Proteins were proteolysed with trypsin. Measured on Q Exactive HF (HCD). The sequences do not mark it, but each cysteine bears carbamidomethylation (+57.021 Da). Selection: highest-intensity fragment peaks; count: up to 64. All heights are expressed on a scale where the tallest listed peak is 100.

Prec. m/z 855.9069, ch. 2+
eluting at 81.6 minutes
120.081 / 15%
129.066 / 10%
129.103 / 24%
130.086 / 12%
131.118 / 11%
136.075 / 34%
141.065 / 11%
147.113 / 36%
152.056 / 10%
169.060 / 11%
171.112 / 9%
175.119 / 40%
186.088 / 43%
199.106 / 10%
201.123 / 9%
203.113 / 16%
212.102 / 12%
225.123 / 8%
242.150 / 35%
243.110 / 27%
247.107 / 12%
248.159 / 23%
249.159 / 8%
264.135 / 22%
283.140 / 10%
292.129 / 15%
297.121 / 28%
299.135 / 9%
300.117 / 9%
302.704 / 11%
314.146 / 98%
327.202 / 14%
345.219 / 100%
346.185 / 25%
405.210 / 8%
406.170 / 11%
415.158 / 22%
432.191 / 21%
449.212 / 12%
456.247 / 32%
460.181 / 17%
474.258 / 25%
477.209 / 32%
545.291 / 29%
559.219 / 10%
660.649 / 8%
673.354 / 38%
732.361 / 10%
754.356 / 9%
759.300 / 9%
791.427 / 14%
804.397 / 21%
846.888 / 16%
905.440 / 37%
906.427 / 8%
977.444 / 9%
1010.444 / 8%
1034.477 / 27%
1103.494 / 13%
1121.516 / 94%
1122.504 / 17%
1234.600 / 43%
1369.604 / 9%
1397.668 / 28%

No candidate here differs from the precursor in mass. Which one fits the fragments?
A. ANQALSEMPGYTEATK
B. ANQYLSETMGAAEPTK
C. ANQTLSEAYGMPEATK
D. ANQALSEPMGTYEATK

Answer: B

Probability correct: 0.99
Explained peaks: 129.066 -> internal GA | 129.103 -> y1-H2O | 130.086 -> y1-NH3 | 136.075 -> immonium Y | 147.113 -> y1 | 169.060 -> b2-NH3 | 171.112 -> internal PT-CO | 186.088 -> b2 | 199.106 -> internal PT | 201.123 -> internal LS | 243.110 -> internal NQ | 248.159 -> y2 | 264.135 -> internal QY-CO | 292.129 -> internal QY | 297.121 -> b3-NH3 | 314.146 -> b3 | 327.202 -> y3-H2O | 345.219 -> y3 | 406.170 -> internal NQY | 449.212 -> a4 | 456.247 -> y4-H2O | 460.181 -> b4-NH3 | 474.258 -> y4 | 477.209 -> b4 | 545.291 -> y5 | 673.354 -> y7 | 754.356 -> y14-H2O 2+ | 804.397 -> y8 | 846.888 -> precursor-H2O 2+ | 905.440 -> y9 | 1034.477 -> y10 | 1103.494 -> y11-H2O | 1121.516 -> y11 | 1234.600 -> y12 | 1397.668 -> y13